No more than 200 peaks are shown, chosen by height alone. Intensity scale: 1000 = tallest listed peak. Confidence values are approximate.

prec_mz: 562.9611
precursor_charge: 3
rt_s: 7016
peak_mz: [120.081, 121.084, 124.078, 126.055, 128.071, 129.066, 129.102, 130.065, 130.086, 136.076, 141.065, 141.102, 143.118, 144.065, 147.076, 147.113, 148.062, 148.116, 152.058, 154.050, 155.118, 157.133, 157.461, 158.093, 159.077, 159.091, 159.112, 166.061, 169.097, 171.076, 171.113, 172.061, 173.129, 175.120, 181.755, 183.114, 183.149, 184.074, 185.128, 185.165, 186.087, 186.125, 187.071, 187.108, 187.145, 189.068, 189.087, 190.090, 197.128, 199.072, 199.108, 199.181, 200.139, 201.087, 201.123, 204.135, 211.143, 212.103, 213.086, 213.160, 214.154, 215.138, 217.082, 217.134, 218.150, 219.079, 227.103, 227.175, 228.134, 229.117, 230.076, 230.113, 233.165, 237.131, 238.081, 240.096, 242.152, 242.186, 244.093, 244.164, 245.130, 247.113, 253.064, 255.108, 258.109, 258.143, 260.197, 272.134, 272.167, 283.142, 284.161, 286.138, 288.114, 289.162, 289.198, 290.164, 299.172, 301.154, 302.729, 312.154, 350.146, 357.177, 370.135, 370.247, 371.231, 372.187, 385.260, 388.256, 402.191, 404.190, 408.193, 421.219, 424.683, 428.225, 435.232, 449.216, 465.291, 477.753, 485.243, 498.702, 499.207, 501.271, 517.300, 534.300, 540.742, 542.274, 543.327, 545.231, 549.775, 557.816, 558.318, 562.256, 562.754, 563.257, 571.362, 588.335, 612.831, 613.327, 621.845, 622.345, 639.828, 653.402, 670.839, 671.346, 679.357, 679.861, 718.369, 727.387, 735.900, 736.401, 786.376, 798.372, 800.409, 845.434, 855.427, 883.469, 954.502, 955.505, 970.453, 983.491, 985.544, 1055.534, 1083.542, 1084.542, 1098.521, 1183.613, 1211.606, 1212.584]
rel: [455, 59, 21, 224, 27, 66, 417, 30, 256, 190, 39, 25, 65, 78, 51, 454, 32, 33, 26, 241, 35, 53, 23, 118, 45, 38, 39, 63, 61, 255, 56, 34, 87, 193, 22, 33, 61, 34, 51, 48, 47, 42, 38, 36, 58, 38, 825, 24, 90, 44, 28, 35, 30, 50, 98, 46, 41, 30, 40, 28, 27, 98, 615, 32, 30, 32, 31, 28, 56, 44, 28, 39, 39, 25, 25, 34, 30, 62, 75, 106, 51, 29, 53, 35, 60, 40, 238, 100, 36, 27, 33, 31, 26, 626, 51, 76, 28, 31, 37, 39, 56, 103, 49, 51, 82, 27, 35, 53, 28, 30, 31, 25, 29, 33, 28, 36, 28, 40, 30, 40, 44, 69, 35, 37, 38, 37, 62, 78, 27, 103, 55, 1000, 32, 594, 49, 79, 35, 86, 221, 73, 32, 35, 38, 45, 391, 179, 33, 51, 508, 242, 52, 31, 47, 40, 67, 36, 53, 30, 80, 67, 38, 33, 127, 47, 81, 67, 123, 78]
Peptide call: SELDQLRQEAEQLK
Assignment confidence: firm
PTMs: none; Elemental formula: C70H119N21O27; Mass error: +1.8 ppm; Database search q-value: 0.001; Precursor neutral mass: 1685.861 Da; Order not shown by the fragments: S1-E2, Q8-E9
Peak labels:
* 147.11 = y1
* 260.20 = y2
* 388.26 = y3
* 517.30 = y4
* 588.34 = y5
* 845.43 = y7
* 501.27 = y8++
* 557.82 = y9++
* 621.85 = y10++
* 679.36 = y11++
* 735.90 = y12++
* 217.08 = b2
* 129.10 = y1-H2O
* 130.09 = y1-NH3
* 242.19 = y2-H2O
* 370.25 = y3-H2O
* 371.23 = y3-NH3
* 613.33 = y10-NH3++
* 670.84 = y11-NH3++
* 727.39 = y12-NH3++
* 199.07 = b2-H2O
* 312.15 = b3-H2O
* 189.09 = a2
* 357.18 = int(LDQ)
* 485.24 = int(RQEA)
* 148.12 = y1 isotope
* 190.09 = a2 isotope
* 558.32 = y9++ isotope
* 622.35 = y10++ isotope
* 671.35 = y11-NH3++ isotope
* 679.86 = y11++ isotope
* 736.40 = y12++ isotope

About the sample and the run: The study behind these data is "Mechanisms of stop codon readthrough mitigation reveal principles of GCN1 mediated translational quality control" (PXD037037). Species listed for the study: Caenorhabditis elegans and Homo sapiens. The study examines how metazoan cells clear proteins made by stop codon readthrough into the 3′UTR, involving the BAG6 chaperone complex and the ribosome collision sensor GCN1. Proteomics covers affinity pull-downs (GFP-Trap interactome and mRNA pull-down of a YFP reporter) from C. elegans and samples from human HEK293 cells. Digestion: trypsin. Fragmentation by HCD; spectra measured on Q Exactive HF.